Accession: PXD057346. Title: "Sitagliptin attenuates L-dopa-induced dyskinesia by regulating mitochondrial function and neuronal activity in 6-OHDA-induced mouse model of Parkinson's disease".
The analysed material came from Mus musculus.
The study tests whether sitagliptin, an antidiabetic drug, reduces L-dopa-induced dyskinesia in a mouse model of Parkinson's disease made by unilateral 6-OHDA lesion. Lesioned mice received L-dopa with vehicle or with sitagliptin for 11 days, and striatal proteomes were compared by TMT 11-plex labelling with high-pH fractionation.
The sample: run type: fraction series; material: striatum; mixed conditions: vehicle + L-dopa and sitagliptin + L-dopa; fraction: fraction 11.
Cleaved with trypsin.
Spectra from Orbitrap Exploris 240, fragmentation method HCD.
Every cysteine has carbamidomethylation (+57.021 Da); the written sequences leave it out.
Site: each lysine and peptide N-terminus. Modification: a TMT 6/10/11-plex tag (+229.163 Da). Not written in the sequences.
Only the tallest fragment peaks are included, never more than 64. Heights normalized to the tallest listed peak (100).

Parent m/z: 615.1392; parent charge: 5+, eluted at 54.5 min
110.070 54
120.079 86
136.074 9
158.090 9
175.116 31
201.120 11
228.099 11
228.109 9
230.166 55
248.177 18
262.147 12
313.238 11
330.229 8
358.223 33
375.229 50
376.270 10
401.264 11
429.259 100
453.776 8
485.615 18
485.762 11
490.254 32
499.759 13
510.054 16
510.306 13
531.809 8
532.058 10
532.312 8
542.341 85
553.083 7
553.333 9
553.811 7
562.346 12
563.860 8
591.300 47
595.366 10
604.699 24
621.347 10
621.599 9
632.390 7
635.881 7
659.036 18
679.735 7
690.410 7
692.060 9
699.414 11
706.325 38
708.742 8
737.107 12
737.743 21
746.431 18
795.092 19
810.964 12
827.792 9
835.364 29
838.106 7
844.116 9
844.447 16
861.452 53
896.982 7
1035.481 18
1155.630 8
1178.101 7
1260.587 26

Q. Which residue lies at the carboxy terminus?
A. Arginine [R].

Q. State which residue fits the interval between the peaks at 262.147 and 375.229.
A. A gap of 113.082 fits leucine or isoleucine (L/I), residue mass 113.084.

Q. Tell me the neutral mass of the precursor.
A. 3070.660 Da, found by subtracting 1.00728 from the m/z and multiplying the difference by 5.

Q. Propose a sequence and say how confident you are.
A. QALFGDHVKKPQSLEDTDLSR
Probability correct: 0.99
Not ruled out: -

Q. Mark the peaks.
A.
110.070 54 immonium H
120.079 86 immonium F
136.074 9 n/a
158.090 9 y1-NH3
175.116 31 y1
201.120 11 int(SL)
228.099 11 n/a
228.109 9 n/a
230.166 55 whole tag
248.177 18 n/a
262.147 12 y2
313.238 11 n/a
330.229 8 a1
358.223 33 b1
375.229 50 y3
376.270 10 n/a
401.264 11 a2
429.259 100 b2
453.776 8 n/a
485.615 18 b9+++
485.762 11 n/a
490.254 32 y4
499.759 13 b7++
510.054 16 n/a
510.306 13 n/a
531.809 8 n/a
532.058 10 n/a
532.312 8 n/a
542.341 85 b3
553.083 7 n/a
553.333 9 n/a
553.811 7 n/a
562.346 12 n/a
563.860 8 n/a
591.300 47 y5
595.366 10 n/a
604.699 24 b10+++
621.347 10 n/a
621.599 9 n/a
632.390 7 n/a
635.881 7 n/a
659.036 18 y13+++
679.735 7 b12+++
690.410 7 n/a
692.060 9 y14+++
699.414 11 n/a
706.325 38 y6
708.742 8 b13+++
737.107 12 n/a
737.743 21 y15+++
746.431 18 b5
795.092 19 y17+++
810.964 12 n/a
827.792 9 b16+++
835.364 29 y7
838.106 7 n/a
844.116 9 y18+++
844.447 16 y18+++ 13C
861.452 53 b6
896.982 7 n/a
1035.481 18 y9
1155.630 8 n/a
1178.101 7 n/a
1260.587 26 y11

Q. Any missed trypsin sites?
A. The number of missed sites is 1: after K9.

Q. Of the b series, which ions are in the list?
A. b1, b2, b3, b5, b6, b7, b9, b10, b12, b13 and b16.

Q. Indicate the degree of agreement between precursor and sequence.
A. Taking 615.1477 as the calculated m/z, the error equals -13.8 ppm.

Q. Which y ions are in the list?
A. y1, y2, y3, y4, y5, y6, y7, y9, y11, y13, y14, y15, y17 and y18.